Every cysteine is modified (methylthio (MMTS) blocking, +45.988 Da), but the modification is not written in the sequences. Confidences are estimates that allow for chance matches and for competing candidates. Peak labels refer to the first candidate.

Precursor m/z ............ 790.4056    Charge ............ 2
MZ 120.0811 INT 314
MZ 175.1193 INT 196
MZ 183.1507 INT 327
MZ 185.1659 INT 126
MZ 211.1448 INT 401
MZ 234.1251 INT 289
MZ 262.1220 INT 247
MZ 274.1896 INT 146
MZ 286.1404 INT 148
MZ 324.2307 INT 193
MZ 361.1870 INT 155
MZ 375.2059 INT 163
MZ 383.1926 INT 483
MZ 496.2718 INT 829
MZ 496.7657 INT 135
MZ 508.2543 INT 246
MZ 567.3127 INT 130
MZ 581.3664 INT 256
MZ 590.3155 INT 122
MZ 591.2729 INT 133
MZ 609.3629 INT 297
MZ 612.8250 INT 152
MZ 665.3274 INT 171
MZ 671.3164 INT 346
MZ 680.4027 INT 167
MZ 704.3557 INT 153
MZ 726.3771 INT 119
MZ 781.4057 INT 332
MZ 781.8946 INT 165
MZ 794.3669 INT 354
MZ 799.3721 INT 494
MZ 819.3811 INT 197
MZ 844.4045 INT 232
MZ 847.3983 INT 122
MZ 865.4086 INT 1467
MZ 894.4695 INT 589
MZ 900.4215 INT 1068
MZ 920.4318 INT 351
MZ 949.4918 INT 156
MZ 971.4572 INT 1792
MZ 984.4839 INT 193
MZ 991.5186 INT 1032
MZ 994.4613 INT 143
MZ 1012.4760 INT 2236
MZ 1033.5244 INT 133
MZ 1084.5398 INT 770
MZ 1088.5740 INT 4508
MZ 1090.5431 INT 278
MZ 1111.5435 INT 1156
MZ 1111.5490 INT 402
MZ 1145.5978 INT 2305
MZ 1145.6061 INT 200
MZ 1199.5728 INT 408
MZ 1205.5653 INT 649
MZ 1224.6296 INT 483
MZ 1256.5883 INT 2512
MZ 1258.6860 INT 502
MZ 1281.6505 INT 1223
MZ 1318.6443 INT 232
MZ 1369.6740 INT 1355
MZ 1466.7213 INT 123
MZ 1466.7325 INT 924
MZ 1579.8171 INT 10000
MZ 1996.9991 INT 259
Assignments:
175.1193 → y1 +R
361.1870 → y3 +AD
508.2543 → y4 +F
671.3164 → y5 +Y
799.3721 → y6 +Q
900.4215 → y7 +T
971.4572 → y8 +A
1084.5398 → y9 +I
1199.5728 → y10 +D
1256.5883 → y11 +G
1369.6740 → y12 +I
1466.7325 → y13 +P
211.1448 → b2 +LP
324.2307 → b3 +I
496.2718 → b5 +GD
609.3629 → b6 +I
680.4027 → b7 +A
591.2729 → y10-H2O++
183.1507 → a2
581.3664 → a6
781.4057 → parent-H2O++
781.8946 → parent-NH3++
1579.8171 → parent
286.1404 → int. IGD
383.1926 → int. PIGD
567.3127 → int. PIGDIA
120.0811 → imm(F)
ID: LPIGDIATQYFADR
Confidence in the match: almost certain
PTMs: none | Chemical formula: C72H110N18O22 | Monoisotopic mass: 1578.8042 Da | Mass error: -4.8 ppm | Matched intensity: 53% | Bonds covered: 12 of 13 | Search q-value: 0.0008 | Protein: T-complex protein 1 subunit eta (Tb09.211.2570, Q38DP9) | Residues: 291-304 | Precursor neutral mass: 1578.797 Da | Stretches of unproven order: A12-D13

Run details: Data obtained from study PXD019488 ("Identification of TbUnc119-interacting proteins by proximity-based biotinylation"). This sample is of Trypanosoma brucei origin. The study seeks binding partners of the cargo carrier protein Unc119 in Trypanosoma brucei, to test for a lipidated intraflagellar transport pathway. BioID2 biotin ligase was fused to the N- or C-terminus of TbUnc119 and expressed from a cumate-inducible system in procyclic cells. Biotinylated proteins were affinity-purified and identified by LC-MS/MS with emPAI scoring. Sample details: strain: procyclic form; material: cells; genotype: N-terminal BioID2 fusion of TbUnc119 (3HA-BioID2-TbUnc119), cumate-inducible; treatment: proximity biotinylation bait: TbUnc119; extract: streptavidin affinity-purified biotinylated proteins, on-bead trypsin digest. Digest: trypsin. The experiment used TripleTOF 5600 as its mass spectrometer.